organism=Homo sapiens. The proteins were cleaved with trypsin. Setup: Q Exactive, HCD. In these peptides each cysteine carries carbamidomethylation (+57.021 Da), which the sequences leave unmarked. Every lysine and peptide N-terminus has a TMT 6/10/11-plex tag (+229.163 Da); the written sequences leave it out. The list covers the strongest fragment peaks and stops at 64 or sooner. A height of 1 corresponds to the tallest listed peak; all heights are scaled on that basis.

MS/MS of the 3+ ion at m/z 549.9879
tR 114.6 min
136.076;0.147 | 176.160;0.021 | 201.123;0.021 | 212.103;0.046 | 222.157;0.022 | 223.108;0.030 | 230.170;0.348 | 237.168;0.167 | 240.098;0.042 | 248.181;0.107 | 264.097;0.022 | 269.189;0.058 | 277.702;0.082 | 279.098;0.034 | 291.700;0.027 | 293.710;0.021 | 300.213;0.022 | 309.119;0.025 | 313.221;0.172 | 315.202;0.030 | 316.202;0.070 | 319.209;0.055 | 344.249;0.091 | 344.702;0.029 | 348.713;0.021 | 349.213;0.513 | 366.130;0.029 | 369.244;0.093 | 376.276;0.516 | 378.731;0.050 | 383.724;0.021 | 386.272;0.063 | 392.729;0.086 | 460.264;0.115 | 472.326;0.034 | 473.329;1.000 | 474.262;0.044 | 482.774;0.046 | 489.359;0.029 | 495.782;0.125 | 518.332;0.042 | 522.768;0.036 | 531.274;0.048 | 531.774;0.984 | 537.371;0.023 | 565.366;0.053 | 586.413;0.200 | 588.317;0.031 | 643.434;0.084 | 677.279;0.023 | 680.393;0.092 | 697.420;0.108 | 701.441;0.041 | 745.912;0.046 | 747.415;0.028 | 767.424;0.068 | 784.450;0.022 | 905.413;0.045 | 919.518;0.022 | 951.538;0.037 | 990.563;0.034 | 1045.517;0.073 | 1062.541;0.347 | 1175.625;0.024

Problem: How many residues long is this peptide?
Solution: A total of 10 residues.

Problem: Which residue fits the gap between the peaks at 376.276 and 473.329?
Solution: It works out to 97.053, which fits proline (P) (residue mass 97.053).

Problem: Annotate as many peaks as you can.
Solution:
* 136.076 = immonium Y
* 230.170 = tag ion
* 237.168 = y2²⁺
* 279.098 = internal YD
* 291.700 = b3²⁺
* 293.710 = y3²⁺
* 349.213 = b4²⁺
* 366.130 = internal DSY
* 376.276 = y1
* 383.724 = b5-H2O²⁺
* 386.272 = b1
* 392.729 = b5²⁺
* 473.329 = y2
* 474.262 = b6²⁺
* 522.768 = b7-H2O²⁺
* 531.774 = b7²⁺
* 565.366 = b3-NH3
* 586.413 = y3
* 588.317 = b8²⁺
* 677.279 = internal PVDSYD
* 680.393 = b4-NH3
* 697.420 = b4
* 701.441 = y4
* 767.424 = b5-NH3
* 784.450 = b5
* 951.538 = y6
* 1045.517 = b7-NH3
* 1062.541 = b7
* 1175.625 = b8

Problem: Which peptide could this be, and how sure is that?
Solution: RPVDSYDIPK (99%)

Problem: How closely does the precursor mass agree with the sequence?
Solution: That is an error of +1.3 ppm, since the calculated m/z is 549.9872.

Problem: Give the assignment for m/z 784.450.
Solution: The peak at m/z 784.450 is b5: the first 5 residues (RPVDS), charge 1+.

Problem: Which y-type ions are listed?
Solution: y1, y2, y3, y4 and y6.

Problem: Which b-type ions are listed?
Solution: b1, b3, b4, b5, b6, b7 and b8.